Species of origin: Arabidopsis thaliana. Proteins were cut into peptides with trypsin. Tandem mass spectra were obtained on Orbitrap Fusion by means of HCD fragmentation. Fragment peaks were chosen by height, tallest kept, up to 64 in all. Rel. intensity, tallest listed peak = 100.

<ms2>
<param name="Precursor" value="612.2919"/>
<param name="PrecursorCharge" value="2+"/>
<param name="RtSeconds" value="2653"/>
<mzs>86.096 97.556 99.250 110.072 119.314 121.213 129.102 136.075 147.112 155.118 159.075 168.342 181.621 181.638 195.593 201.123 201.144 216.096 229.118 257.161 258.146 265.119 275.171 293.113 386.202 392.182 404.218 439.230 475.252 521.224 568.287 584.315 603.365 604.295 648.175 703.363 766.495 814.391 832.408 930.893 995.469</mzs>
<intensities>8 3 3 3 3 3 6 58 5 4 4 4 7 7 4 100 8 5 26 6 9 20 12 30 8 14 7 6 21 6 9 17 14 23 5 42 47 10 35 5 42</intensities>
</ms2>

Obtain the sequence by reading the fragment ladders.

The precursor at m/z 612.2919, charge 2+, has a neutral mass of 1222.569 Da.

Starting from water plus a proton (19.018), the y series reads from the C-terminus:
y1 147.112: +128.094 = K
y2 275.171: +128.059 = Q
y3 404.218: +129.047 = E
y4 475.252: +71.034 = A
y5 604.295: +129.043 = E
y6 703.363: +99.068 = V
y7 832.408: +129.045 = E
y8 995.469: +163.061 = Y
Last y -> MH+ (whole peptide): 228.11 = maybe D + L/I, or E + V, or M + P; order not shown

b series (read from the N-terminus; start 1.007, a proton):
b2 229.118: +228.111 = maybe D + L/I, or E + V, or M + P; order not shown
b3 392.182: +163.064 = Y
b4 521.224: +129.042 = E

Together the steps give [gap 228.111]YEVEAEQK, with each open stretch written as its mass.

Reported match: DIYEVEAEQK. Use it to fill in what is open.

228.111 Da is DI, whose residues add up to 228.111.
The peptide's calculated mass is 1222.572 Da.

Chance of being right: 99%
Peak labels: 86.10 [imm(L/I)]; 129.10 [y1-H2O]; 136.08 [imm(Y)]; 147.11 [y1]; 201.12 [a2]; 229.12 [b2]; 257.16 [y2-H2O]; 258.15 [y2-NH3]; 265.12 [int(YE-CO)]; 275.17 [y2]; 293.11 [int(YE)]; 386.20 [y3-H2O]; 392.18 [b3]; 404.22 [y3]; 475.25 [y4]; 521.22 [b4]; 604.30 [y5]; 703.36 [y6]; 814.39 [y7-H2O]; 832.41 [y7]; 995.47 [y8]